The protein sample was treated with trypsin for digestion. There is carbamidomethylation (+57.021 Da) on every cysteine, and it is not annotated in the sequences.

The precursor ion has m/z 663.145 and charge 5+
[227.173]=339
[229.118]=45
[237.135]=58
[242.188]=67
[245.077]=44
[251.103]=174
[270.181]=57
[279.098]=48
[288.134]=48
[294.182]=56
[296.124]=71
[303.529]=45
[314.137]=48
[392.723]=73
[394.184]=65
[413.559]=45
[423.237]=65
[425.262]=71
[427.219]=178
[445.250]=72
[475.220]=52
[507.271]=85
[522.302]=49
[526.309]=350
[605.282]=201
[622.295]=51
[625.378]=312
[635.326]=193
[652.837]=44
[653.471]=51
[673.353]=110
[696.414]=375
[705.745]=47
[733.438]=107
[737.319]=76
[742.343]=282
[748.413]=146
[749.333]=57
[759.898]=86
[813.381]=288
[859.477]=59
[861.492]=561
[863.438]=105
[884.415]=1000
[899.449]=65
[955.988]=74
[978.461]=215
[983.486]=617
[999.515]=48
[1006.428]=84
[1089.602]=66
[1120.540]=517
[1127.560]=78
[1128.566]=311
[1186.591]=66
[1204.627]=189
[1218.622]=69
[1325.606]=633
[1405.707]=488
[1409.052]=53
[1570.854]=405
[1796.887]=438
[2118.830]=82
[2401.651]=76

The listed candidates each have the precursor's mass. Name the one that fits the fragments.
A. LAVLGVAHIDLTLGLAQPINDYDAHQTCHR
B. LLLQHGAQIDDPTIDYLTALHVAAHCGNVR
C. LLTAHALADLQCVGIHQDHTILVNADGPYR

B (LLLQHGAQIDDPTIDYLTALHVAAHCGNVR). Count the b and y ions that match: 1 for A, 16 for B and 1 for C.

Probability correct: 99%
What each peak is: 227.173 = b2; 229.118 = internal-ID; 237.135 = internal-HV; 251.103 = internal-DY-CO; 279.098 = internal-DY; 294.182 = b5-H2O 2+; 296.124 = internal-DPT-H2O; 314.137 = internal-DPT; 394.184 = internal-QHGA; 423.237 = internal-TALH; 427.219 = internal-DPTI; 445.250 = y4; 605.282 = y5; 652.837 = y12 2+; 733.438 = b7; 742.343 = y6; 759.898 = y14 2+; 813.381 = y7; 861.492 = b8; 884.415 = y8; 983.486 = y9; 1089.602 = b10; 1120.540 = y10; 1204.627 = b11; 1405.707 = y13; 1796.887 = y16